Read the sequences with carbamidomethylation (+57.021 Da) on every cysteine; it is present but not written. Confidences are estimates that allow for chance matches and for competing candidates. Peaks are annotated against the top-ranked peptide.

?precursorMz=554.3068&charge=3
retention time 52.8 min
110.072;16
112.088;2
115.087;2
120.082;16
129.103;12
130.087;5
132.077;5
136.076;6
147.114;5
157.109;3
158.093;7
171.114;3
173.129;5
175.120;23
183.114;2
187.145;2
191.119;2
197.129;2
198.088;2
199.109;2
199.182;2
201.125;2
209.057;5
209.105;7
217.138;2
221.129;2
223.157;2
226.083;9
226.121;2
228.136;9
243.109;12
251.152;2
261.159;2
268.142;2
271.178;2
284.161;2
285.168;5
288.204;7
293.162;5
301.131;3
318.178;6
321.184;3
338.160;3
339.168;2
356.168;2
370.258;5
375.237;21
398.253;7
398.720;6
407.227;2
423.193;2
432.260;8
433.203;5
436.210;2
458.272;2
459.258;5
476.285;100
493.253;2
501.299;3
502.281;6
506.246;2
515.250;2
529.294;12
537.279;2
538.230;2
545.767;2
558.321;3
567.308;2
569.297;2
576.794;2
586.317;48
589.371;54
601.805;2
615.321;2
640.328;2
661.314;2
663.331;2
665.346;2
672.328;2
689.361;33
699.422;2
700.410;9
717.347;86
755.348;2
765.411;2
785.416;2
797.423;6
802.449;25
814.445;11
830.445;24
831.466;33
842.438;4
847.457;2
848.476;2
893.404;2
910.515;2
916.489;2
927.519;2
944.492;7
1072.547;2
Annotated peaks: imm(R-NH3) at 112.088; y1-H2O at 157.109; y1-NH3 at 158.093; int. SL-CO at 173.129; y1 at 175.120; int. SL-H2O at 183.114; b3-NH3²⁺ at 191.119; int. SL at 201.125; int. IN at 228.136; int. NQ at 243.109; b2-NH3 at 268.142; y2-NH3 at 271.178; b2 at 285.168; y2 at 288.204; a3 at 370.258; y3 at 375.237; b3 at 398.253; y4-H2O at 458.272; y4-NH3 at 459.258; y4 at 476.285; a4 at 501.299; b4 at 529.294; a5 at 558.321; b5 at 586.317; y5 at 589.371; y6-H2O at 699.422; y6-NH3 at 700.410; a7 at 802.449; y7-NH3 at 814.445; b7 at 830.445; y7 at 831.466; a8 at 916.489; b8 at 944.492; b9 at 1072.547
Likeliest peptide: RQLMGMINQLTSLR
Confidence: 0.99
Formula: C69H125N23O20S2; Theoretical neutral mass: 1659.8913 Da; Precursor error: +4.4 ppm; Share of listed intensity explained: 57%; Cleavages seen: 11 of 13; Protein's organism: Homo sapiens; Measured neutral mass: 1659.899 Da; Residues the ladder does not order: R1-Q2, M6-I7

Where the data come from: This sample is of Homo sapiens origin. Peptides were fragmented with HCD.